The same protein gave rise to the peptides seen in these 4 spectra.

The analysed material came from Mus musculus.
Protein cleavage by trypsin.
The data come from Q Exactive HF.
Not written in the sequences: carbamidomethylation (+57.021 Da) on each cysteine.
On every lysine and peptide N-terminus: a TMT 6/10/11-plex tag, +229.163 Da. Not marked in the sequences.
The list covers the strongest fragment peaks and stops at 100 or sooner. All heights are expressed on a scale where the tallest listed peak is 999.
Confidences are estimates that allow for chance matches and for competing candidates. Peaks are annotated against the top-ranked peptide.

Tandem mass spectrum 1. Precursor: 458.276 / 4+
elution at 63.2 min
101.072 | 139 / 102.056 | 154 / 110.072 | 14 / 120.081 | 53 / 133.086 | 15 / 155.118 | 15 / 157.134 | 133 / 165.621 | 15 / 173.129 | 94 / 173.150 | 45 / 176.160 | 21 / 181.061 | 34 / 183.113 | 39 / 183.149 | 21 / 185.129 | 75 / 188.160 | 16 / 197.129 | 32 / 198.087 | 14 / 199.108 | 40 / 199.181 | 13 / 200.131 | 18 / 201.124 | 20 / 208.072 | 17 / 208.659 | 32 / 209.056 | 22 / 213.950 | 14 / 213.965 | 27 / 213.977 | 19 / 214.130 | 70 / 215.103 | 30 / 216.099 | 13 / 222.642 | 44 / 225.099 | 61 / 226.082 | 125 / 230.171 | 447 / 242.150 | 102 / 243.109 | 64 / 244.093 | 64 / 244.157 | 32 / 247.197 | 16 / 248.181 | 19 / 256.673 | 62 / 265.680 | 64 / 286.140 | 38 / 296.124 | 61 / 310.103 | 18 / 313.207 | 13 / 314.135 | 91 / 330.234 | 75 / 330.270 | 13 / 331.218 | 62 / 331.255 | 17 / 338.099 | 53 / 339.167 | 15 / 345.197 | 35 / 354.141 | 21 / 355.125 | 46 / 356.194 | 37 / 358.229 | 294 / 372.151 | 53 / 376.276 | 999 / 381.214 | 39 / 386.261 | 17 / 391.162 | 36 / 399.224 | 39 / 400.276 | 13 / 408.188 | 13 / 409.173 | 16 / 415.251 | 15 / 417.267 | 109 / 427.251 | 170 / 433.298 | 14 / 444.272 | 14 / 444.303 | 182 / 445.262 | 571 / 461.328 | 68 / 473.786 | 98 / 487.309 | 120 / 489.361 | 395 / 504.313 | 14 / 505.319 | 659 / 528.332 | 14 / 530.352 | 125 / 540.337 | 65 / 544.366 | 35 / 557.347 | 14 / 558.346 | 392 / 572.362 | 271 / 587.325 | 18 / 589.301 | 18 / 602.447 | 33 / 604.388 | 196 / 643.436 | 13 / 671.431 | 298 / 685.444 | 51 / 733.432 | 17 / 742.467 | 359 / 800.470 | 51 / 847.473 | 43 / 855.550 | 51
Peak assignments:
376.276 y1
505.319 y2
604.388 y3
733.432 y4
847.473 y5
358.229 b1
445.262 b2
558.346 b3
671.431 b4
742.467 b5
855.550 b6
487.309 y2-H2O
244.157 y2-H2O 2+
427.251 b2-H2O
540.337 b3-H2O
330.234 a1
417.267 a2
530.352 a3
643.436 a4
157.134 internal-LA-CO
173.129 internal-SI-CO
183.113 internal-SI-H2O
185.129 internal-LA
201.124 internal-SI
216.099 internal-NE-CO
226.082 internal-NE-H2O
242.150 internal-IQ
243.109 internal-QN
244.093 internal-NE
354.141 internal-QNE-H2O
356.194 internal-IQN
372.151 internal-QNE
101.072 immonium Q
102.056 immonium E
230.171 cleaved tag
Rank 1: QSILAIQNEVEK
Estimated probability: 99%
Not ruled out: none found

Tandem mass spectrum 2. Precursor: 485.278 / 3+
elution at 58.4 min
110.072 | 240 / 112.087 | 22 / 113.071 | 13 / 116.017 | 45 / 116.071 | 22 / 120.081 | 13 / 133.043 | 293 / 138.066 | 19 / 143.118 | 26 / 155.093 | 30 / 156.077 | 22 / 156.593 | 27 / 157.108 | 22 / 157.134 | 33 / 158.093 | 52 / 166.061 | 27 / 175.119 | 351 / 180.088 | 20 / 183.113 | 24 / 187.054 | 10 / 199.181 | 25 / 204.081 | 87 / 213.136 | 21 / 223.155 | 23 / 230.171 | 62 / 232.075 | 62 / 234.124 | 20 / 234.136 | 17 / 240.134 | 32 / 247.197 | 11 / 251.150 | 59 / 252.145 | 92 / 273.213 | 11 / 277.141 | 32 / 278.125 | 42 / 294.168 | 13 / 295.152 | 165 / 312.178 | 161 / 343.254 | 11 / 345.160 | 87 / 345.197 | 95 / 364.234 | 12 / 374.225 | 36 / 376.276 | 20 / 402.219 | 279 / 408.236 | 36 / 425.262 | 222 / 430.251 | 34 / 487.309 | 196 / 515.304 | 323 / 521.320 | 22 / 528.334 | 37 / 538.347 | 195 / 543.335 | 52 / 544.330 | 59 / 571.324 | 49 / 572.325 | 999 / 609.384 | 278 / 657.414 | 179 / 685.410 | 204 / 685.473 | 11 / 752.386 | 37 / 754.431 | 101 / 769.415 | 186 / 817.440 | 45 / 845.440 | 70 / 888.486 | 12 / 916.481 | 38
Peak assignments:
175.119 y1
312.178 y2
156.593 y2 2+
425.262 y3
213.136 y3 2+
538.347 y4
609.384 y5
769.415 y6
345.197 b1
402.219 b2
515.304 b3
572.325 b4
685.410 b5
845.440 b6
916.481 b7
157.108 y1-H2O
158.093 y1-NH3
294.168 y2-H2O
295.152 y2-NH3
408.236 y3-NH3
521.320 y4-NH3
752.386 y6-NH3
374.225 a2
487.309 a3
544.330 a4
657.414 a5
817.440 a6
888.486 a7
204.081 internal-CA-CO
223.155 internal-IH-CO
232.075 internal-CA
251.150 internal-IH
345.160 internal-LCA
364.234 internal-LIH
110.072 immonium H
112.087 immonium R-NH3
133.043 immonium C(cam)
230.171 cleaved tag
Rank 1: DGLGLCALIHR
Estimated probability: 99%
Not ruled out: none found

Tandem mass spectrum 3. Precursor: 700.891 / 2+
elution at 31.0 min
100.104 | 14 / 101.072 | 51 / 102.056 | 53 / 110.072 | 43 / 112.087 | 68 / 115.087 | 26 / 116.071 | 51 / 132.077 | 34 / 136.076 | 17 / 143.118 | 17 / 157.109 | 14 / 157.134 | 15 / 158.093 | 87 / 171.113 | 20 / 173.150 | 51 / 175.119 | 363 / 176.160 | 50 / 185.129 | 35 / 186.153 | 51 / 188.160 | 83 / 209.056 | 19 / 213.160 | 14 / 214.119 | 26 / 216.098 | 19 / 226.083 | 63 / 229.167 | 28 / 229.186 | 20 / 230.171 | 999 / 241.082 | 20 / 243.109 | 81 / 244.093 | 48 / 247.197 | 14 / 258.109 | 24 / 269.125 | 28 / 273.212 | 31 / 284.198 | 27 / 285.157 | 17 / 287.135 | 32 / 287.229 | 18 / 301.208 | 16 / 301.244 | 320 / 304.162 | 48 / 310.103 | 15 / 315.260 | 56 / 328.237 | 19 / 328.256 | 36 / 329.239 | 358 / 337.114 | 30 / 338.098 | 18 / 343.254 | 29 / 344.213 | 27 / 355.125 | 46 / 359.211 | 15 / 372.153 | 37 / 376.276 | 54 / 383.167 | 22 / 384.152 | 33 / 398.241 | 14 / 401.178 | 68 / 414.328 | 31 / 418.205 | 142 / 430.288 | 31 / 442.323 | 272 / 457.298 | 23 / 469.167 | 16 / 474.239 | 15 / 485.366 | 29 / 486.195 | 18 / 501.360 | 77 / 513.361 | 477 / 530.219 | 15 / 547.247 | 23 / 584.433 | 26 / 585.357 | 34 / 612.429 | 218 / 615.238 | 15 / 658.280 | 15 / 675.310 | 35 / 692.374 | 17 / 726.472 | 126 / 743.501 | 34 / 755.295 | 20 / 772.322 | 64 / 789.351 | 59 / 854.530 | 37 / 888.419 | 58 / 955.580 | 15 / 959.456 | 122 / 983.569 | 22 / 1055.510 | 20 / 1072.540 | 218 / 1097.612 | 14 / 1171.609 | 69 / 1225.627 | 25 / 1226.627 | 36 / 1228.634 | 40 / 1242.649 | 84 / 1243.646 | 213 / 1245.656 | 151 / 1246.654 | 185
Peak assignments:
175.119 y1
304.162 y2
418.205 y3
547.247 y4
675.310 y5
789.351 y6
888.419 y7
959.456 y8
1072.540 y9
329.239 b1
442.323 b2
513.361 b3
612.429 b4
726.472 b5
854.530 b6
983.569 b7
1097.612 b8
157.109 y1-H2O
158.093 y1-NH3
287.135 y2-NH3
401.178 y3-NH3
530.219 y4-NH3
658.280 y5-NH3
772.322 y6-NH3
1055.510 y9-NH3
301.244 a1
414.328 a2
485.366 a3
584.433 a4
955.580 a7
692.374 precursor-NH3 2+
143.118 internal-AV-CO
157.134 internal-LA-CO
171.113 internal-AV
185.129 internal-LA
214.119 internal-VN
216.098 internal-EN-CO
226.083 internal-EN-H2O
243.109 internal-NQ
244.093 internal-EN
258.109 internal-QE
284.198 internal-LAV
285.157 internal-AVN
372.153 internal-NQE
398.241 internal-LAVN
486.195 internal-NQEN
101.072 immonium Q
102.056 immonium E
112.087 immonium R-NH3
230.171 cleaved tag
Rank 1: VLAVNQENER
Estimated probability: 99%
Not ruled out: none found

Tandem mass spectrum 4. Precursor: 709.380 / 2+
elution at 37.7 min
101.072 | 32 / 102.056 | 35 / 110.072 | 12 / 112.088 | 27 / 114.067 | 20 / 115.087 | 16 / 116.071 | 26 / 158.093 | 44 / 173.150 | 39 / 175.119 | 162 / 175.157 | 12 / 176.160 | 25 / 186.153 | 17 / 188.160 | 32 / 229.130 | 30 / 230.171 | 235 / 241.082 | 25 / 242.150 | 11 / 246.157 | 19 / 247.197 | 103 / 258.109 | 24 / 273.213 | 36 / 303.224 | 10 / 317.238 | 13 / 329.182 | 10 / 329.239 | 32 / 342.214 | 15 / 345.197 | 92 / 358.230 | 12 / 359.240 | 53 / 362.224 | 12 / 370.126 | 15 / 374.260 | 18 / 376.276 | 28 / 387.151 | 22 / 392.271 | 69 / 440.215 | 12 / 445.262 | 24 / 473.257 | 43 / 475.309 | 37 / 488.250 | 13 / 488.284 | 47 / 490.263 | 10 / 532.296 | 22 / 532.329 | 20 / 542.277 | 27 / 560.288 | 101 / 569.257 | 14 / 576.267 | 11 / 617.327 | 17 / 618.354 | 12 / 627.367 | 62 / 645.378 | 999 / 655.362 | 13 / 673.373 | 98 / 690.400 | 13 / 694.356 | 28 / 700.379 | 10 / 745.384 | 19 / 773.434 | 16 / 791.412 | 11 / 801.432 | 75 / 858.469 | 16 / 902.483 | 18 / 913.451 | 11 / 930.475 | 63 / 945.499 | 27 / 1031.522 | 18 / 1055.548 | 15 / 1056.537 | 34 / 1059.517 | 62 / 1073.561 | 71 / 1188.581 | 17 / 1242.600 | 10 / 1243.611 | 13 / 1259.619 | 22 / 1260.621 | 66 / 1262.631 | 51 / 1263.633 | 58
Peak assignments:
175.119 y1
246.157 y2
359.240 y3
488.284 y4
617.327 y5
745.384 y6
858.469 y7
945.499 y8
1073.561 y9
345.197 b1
473.257 b2
560.288 b3
673.373 b4
801.432 b5
930.475 b6
1059.517 b7
158.093 y1-NH3
229.130 y2-NH3
342.214 y3-NH3
1055.548 y9-H2O
1056.537 y9-NH3
542.277 b3-H2O
655.362 b4-H2O
913.451 b6-NH3
445.262 a2
532.296 a3
645.378 a4
773.434 a5
902.483 a6
1031.522 a7
700.379 precursor-H2O 2+
329.182 internal-QSL
387.151 internal-QEE
101.072 immonium Q
102.056 immonium E
112.088 immonium R-NH3
230.171 cleaved tag
Rank 1: DQSLQEELAR
Estimated probability: 99%
Not ruled out: none found

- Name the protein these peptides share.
  Alpha-actinin-2 (Actn2, Q9JI91).

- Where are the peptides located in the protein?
  DGLGLCALIHR (182-192), VLAVNQENER (272-281), QSILAIQNEVEK (573-584), DQSLQEELAR (622-631).

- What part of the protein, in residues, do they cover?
  Residues covered: 43; residues in the protein: 894; coverage: 5%.